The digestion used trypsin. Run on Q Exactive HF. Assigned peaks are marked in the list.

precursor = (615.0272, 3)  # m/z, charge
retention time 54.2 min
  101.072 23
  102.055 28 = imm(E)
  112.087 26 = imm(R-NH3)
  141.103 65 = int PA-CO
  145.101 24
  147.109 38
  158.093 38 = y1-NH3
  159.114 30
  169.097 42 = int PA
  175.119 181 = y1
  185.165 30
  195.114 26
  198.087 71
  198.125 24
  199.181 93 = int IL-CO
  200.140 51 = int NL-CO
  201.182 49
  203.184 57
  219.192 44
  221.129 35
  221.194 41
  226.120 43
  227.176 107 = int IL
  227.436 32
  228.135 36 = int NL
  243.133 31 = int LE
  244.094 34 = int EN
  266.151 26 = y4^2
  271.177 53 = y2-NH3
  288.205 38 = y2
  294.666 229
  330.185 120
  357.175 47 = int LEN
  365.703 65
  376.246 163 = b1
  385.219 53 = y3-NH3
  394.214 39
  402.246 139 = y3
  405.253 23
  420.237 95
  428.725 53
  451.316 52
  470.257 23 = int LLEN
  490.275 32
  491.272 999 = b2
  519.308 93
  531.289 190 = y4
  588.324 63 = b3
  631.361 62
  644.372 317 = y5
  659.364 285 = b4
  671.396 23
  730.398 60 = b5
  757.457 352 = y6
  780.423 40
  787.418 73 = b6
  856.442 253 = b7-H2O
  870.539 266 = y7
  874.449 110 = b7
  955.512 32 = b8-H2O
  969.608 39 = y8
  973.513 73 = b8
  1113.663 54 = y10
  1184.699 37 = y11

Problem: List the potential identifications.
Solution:
- (+304.21)-ADPAAGSVILLENLR (0.99)

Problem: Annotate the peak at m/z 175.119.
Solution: m/z 175.119 is labelled y1, which refers to the last residue (R), charge 1+.

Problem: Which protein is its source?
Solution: Phosphoglycerate kinase (PGK1, A0A452E122), residues 116 to 130.

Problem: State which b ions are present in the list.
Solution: b1, b2, b3, b4, b5, b6, b7 and b8.

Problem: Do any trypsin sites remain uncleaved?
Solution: Zero missed sites.